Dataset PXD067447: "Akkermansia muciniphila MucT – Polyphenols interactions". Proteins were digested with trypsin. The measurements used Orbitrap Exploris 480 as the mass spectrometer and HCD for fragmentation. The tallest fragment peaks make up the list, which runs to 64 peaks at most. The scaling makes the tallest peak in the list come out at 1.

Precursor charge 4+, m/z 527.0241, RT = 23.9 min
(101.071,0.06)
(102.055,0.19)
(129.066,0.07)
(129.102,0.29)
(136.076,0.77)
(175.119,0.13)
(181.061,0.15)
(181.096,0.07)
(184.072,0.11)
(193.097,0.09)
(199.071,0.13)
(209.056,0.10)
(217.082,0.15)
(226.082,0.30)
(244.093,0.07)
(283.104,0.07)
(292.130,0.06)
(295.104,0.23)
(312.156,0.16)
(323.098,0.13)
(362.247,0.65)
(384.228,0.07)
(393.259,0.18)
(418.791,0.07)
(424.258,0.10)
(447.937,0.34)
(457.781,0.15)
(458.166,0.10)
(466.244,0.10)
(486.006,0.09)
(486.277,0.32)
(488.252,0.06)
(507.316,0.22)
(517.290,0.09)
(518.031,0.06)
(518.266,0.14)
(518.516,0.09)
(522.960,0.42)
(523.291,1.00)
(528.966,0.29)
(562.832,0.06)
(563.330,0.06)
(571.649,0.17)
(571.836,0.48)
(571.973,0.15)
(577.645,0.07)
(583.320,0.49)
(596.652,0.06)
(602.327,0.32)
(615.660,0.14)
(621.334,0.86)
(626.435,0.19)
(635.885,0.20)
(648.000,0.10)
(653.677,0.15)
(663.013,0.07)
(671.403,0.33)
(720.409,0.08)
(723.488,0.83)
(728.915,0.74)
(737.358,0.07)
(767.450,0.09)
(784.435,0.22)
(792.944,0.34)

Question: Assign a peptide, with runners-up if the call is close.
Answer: {"ENGGYQDAKEVEKVLNRR": 0.99}

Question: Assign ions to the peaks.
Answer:
175.119	y1
393.259	y6^2
457.781	y7^2
507.316	y8^2
571.836	y9^2
635.885	y10^2
424.258	y10^3
671.403	y11^2
447.937	y11^3
728.915	y12^2
486.277	y12^3
792.944	y13^2
528.966	y13^3
583.320	y14^3
602.327	y15^3
621.334	y16^3
244.093	b2
562.832	y9-H2O^2
720.409	y12-NH3^2
784.435	y13-NH3^2
226.082	b2-H2O
283.104	b3-H2O
102.055	a1
292.130	internal YQ
101.071	Imm-Q
136.076	Imm-Y
563.330	y9-H2O^2 isotope

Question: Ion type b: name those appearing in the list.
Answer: b2.

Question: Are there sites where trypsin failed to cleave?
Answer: Yes: after K9, K13 and R17 (3 in all).